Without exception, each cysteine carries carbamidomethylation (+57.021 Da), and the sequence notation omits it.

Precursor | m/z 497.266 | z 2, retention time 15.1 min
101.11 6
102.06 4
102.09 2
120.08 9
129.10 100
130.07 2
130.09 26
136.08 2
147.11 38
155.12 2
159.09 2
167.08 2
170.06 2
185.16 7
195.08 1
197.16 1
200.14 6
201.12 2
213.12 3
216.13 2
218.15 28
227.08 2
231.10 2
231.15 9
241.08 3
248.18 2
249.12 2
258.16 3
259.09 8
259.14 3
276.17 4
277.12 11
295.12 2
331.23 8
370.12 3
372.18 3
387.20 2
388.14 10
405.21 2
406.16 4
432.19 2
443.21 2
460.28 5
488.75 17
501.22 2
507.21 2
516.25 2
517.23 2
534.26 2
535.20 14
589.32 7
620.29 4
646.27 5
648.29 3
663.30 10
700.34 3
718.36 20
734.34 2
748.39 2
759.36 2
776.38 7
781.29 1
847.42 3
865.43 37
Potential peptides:
* KFEEEALK (prob. 0.75)
Precursor neutral mass: 992.517 Da
What each peak is:
y1 +K: 147.11
y3 +AL: 331.23
y4 +E: 460.28
y5 +E: 589.32
y6 +E: 718.36
y7 +F: 865.43
b2 +KF: 276.17
b3 +E: 405.21
b4 +E: 534.26
b5 +E: 663.30
b6 +A: 734.34
b7 +L: 847.42
y1-H2O: 129.10
y1-NH3: 130.09
y6-H2O: 700.34
b2-H2O: 258.16
b2-NH3: 259.14
b3-H2O: 387.20
b4-H2O: 516.25
b4-NH3: 517.23
b5-NH3: 646.27
a1: 101.11
a2: 248.18
precursor-NH3 2+: 488.75
int EE-CO: 231.10
int EE-H2O: 241.08
int FE-CO: 249.12
int EE: 259.09
int FE: 277.12
int EEE-H2O: 370.12
int EEE: 388.14
int FEE: 406.16
int EEAL: 443.21
int FEEE: 535.20
imm E: 102.06
imm F: 120.08

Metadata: For digestion, trypsin was used. Fragmentation by HCD; spectra measured on Q Exactive HF.